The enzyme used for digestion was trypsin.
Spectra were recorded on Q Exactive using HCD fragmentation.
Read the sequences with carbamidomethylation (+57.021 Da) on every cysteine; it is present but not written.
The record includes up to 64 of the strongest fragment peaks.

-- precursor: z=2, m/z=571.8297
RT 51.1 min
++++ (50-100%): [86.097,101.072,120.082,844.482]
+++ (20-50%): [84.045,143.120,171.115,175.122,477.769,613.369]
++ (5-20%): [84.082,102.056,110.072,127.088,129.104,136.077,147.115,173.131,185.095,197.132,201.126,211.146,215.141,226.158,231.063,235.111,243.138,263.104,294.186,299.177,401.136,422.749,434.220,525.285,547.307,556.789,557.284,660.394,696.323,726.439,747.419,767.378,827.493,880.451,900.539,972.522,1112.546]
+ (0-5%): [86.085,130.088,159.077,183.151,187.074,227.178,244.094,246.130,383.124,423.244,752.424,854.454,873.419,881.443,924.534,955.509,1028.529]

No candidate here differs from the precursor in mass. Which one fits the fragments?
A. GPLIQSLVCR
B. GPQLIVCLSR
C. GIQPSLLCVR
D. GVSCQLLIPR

C.

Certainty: secure, 99%
Assigned peaks:
84.045	immonium Q-NH3
86.097	immonium L/I
101.072	immonium Q
143.120	a2
171.115	b2
175.122	y1
299.177	b3
422.749	y7²⁺
434.220	y3
477.769	y8-H2O²⁺
547.307	y4
660.394	y5
747.419	y6
844.482	y7
955.509	y8-NH3
972.522	y8